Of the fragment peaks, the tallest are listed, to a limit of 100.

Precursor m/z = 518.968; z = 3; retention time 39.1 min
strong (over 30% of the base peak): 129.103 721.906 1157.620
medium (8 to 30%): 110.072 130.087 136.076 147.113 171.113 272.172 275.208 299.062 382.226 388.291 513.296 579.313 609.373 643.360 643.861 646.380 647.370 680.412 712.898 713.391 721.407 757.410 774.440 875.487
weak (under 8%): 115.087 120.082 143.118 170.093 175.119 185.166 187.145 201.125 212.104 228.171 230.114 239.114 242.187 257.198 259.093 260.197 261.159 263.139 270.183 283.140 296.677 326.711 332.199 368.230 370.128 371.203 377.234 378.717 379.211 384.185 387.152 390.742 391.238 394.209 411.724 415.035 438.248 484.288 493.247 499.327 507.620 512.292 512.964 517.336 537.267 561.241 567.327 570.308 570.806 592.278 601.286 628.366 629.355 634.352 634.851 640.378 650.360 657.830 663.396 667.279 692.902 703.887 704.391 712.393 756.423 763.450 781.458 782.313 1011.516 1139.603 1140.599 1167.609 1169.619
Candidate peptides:
- LGVKPNATQEELKK, firm, 99%
Modifications: none | Theoretical neutral mass: 1553.8777 Da | Intensity explained: 77% | From protein: DnaJ homolog subfamily A member 1 (DNAJA1, P31689) | Location: 11-24 | Protein's organism: Homo sapiens | Neutral mass: 1553.882 Da | Order taken from the database: P5-N6
Peak identities: 129.103: y(1)-H2O, 130.087: y(1)-NH3, 143.118: a(2), 147.113: y(1), 171.113: b(2), 212.104: internal PN, 228.171: internal VK, 230.114: internal TQ, 242.187: a(3), 257.198: y(2)-H2O, 259.093: internal EE, 270.183: b(3), 275.208: y(2), 283.140: internal PNA, 296.677: b(6)-NH3²⁺, 332.199: b(7)-NH3²⁺, 378.717: y(6)-H2O²⁺, 379.211: y(6)-NH3²⁺, 382.226: b(8)-H2O²⁺, 387.152: internal QEE, 388.291: y(3), 391.238: b(8)²⁺, 438.248: y(7)²⁺, 499.327: y(4)-H2O, 512.964: precursor-H2O³⁺, 513.296: precursor-NH3³⁺, 517.336: y(4), 570.308: y(10)-H2O²⁺, 570.806: y(10)-NH3²⁺, 579.313: y(10)²⁺, 609.373: b(6), 628.366: y(5)-H2O, 629.355: y(5)-NH3, 634.352: y(11)-H2O²⁺, 634.851: y(11)-NH3²⁺, 643.360: y(11)²⁺, 643.861: y(11)²⁺ 13C, 646.380: y(5), 680.412: b(7), 692.902: y(12)²⁺, 712.393: y(13)-H2O²⁺, 712.898: y(13)-NH3²⁺, 721.407: y(13)²⁺, 721.906: y(13)²⁺ 13C, 756.423: y(6)-H2O, 757.410: y(6)-NH3, 763.450: b(8)-H2O, 774.440: y(6), 781.458: b(8), 875.487: y(7), 1139.603: y(10)-H2O, 1140.599: y(10)-NH3, 1157.620: y(10), 1167.609: b(11)

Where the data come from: The sample was obtained from Homo sapiens. The technique used to fragment the peptides was HCD.